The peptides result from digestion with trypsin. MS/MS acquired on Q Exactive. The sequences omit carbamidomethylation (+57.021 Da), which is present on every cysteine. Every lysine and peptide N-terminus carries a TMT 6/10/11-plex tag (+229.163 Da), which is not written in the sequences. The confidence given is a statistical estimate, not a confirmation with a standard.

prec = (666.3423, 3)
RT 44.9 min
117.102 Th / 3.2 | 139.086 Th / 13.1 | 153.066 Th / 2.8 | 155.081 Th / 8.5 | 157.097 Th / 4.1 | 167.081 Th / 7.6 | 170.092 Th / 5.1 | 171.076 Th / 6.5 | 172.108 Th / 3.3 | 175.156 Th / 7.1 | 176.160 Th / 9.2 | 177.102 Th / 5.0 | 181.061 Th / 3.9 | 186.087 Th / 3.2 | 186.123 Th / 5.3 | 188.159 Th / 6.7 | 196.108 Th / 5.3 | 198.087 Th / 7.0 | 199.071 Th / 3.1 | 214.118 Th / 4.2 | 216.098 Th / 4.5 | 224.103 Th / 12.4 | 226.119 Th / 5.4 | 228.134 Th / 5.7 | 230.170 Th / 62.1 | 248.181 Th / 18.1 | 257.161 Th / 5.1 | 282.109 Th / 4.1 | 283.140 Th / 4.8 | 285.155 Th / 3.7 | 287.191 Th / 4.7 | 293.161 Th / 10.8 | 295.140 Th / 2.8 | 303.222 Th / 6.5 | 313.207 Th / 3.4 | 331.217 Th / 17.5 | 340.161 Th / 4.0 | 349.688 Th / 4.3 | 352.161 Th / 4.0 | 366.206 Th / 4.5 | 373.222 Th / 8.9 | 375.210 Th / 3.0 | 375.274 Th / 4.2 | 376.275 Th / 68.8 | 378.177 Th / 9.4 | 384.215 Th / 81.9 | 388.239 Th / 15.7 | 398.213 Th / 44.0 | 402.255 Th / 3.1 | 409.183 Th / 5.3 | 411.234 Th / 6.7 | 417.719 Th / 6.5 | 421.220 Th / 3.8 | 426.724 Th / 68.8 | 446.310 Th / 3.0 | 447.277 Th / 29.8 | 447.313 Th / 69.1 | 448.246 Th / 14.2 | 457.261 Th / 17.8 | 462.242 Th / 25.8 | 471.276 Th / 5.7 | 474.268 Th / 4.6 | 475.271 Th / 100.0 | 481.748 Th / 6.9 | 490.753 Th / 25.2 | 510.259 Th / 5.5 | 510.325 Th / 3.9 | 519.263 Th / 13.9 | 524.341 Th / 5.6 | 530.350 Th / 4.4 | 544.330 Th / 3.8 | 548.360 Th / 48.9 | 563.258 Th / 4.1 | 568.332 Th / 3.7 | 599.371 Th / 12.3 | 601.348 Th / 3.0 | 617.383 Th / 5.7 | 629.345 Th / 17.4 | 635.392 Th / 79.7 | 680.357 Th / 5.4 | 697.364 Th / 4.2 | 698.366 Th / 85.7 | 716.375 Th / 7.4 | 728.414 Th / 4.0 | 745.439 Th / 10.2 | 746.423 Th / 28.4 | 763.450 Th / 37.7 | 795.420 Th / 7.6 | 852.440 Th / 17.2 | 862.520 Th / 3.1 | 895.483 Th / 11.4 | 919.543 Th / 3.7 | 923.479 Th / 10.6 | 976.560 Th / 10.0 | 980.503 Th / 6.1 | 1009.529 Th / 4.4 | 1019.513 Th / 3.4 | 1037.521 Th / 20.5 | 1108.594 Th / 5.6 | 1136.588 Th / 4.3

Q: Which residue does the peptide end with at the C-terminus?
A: Lysine (K)

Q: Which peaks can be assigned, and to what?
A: internal-PG = 155.081 | internal-GV = 157.097 | internal-GAG = 186.087 | internal-QS-18 = 198.087 | internal-GGV = 214.118 | internal-QS = 216.098 | internal-PGA = 226.119 | internal-VQ = 228.134 | intact tag = 230.170 | internal-PGAG = 283.140 | internal-GVQ = 285.155 | a1 = 303.222 | b1 = 331.217 | internal-PGAGG = 340.161 | y5-18^2+ = 373.222 | y1 = 376.275 | b2 = 388.239 | a3 = 447.277 | y2 = 447.313 | b3-18 = 457.261 | b3 = 475.271 | y3-18 = 530.350 | y3 = 548.360 | a5 = 601.348 | y4-18 = 617.383 | b5 = 629.345 | y4 = 635.392 | b6-98 = 698.366 | y5-18 = 745.439 | y5-17 = 746.423 | y5 = 763.450 | b7-98 = 795.420 | b8-98 = 852.440 | y6 = 862.520 | y7 = 919.543 | b9-98 = 923.479 | y8 = 976.560 | b10-98 = 980.503 | b11-98 = 1037.521 | b12-98 = 1136.588

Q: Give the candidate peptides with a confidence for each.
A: TGSPGS[+79.9663]PGAGGVQSTAK (prob. 0.99)

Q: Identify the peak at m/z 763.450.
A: You are looking at y5 at m/z 763.450, which corresponds to the last 5 residues (QSTAK), charge 1+.

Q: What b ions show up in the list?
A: b1, b2, b3 and b5.

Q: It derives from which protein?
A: Cytoplasmic dynein 1 light intermediate chain 2 (DYNC1LI2, O43237), residues 441 to 457.

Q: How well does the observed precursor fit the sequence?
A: The error is +0.9 ppm, given a calculated m/z of 666.3417.